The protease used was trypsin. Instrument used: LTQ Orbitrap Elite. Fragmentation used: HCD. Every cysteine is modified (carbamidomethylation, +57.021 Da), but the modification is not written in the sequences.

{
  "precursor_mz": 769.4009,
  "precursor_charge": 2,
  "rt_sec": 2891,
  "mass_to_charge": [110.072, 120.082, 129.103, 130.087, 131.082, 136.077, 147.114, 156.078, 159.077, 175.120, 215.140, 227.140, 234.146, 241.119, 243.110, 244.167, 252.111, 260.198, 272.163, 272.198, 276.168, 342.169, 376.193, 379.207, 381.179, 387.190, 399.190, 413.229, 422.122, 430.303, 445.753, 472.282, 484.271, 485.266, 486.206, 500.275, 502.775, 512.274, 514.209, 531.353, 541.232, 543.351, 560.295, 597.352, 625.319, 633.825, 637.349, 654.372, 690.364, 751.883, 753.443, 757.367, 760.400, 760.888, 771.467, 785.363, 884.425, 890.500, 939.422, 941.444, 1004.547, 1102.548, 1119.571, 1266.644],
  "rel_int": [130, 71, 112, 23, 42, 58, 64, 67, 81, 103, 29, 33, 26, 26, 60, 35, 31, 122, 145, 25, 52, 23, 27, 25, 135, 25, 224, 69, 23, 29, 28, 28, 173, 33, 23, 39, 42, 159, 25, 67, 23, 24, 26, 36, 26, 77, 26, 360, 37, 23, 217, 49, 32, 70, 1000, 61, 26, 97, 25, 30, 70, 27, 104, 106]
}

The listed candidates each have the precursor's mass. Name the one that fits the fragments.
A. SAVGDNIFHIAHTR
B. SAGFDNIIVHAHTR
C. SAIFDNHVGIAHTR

(C)
Matched fragment ions of the b and y series: 8 for A, 6 for B and 21 for C.

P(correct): 99%
Fragment annotation:
  110.072 imm H
  120.082 imm F
  131.082 a2
  159.077 b2
  175.120 y1
  244.167 a3
  252.111 int. NH
  272.163 b3
  276.168 y2
  413.229 y3
  445.753 y8 2+
  484.271 y4
  502.775 y9 2+
  514.209 int. FDNH
  560.295 y10 2+
  597.352 y5
  625.319 y11-NH3 2+
  633.825 y11 2+
  637.349 y6-NH3
  654.372 y6
  690.364 y12 2+
  753.443 y7
  757.367 a7
  760.400 p-H2O 2+
  760.888 p-NH3 2+
  785.363 b7
  884.425 b8
  890.500 y8
  941.444 b9
  1004.547 y9
  1102.548 y10-NH3
  1119.571 y10
  1266.644 y11